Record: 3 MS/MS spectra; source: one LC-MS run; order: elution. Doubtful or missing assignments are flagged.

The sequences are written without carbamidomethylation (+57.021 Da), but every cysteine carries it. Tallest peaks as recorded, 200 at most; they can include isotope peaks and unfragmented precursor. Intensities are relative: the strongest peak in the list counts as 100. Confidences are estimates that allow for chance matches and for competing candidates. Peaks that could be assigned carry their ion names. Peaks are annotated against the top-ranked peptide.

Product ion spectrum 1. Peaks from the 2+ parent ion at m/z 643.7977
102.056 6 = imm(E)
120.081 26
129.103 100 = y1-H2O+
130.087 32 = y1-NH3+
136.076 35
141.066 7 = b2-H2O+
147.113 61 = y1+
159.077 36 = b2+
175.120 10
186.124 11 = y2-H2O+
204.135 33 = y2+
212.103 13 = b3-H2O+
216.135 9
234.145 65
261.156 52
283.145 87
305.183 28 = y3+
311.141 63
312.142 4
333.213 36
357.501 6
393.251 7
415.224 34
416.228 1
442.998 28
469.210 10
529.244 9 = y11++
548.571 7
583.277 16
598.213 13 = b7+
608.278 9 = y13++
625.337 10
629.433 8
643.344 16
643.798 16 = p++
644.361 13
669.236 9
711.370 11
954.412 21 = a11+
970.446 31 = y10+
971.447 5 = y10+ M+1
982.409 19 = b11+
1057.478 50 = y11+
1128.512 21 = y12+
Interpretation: ASASGSDALAETGK + a sodium ion in place of a proton (+21.982 Da) (site open)
Conf.: 90%
Measured neutral mass: 1285.581 Da

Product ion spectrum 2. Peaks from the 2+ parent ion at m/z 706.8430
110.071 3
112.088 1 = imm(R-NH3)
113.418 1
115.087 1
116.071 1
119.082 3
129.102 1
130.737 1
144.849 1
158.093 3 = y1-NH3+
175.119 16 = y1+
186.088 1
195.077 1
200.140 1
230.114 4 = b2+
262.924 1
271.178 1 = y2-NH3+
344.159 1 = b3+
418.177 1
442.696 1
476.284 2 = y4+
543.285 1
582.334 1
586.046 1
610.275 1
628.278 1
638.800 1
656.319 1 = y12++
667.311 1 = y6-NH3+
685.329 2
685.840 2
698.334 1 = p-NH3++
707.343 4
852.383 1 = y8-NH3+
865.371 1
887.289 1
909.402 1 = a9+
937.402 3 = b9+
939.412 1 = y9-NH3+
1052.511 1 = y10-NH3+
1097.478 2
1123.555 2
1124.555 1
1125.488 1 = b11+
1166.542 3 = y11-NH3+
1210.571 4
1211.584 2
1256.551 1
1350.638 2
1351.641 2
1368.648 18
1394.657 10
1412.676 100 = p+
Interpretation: TQNLSNAGESTIR and a sodium ion in place of a proton (+21.982 Da), position not fixed by the fragments
Conf.: 40%
Measured neutral mass: 1411.671 Da

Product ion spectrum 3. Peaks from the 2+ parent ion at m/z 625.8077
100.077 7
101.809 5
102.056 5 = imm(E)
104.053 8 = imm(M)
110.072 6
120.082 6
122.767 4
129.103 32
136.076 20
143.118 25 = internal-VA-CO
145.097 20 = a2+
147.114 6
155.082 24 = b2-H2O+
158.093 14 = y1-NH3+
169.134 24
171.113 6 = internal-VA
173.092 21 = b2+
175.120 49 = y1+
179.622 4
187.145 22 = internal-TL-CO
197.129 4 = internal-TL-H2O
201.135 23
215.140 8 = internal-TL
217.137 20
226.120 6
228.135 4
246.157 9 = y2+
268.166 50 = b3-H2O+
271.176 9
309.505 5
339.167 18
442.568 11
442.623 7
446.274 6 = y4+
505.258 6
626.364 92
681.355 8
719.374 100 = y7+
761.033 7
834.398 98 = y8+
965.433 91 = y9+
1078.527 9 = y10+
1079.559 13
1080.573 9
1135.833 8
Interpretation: ATLMN(deam)GSETVAR
Conf.: 99%
Error: +2.9 ppm
Backbone bonds with an ion: 7 of 11
Measured neutral mass: 1249.601 Da
Stretches of unproven order: A1-T2, G6-E8, T9-V10

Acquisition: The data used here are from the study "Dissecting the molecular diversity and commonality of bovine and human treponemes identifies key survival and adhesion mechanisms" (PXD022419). Sample conditions: material: cell pellet. The protease used was trypsin. The mass spectrometer was Q Exactive.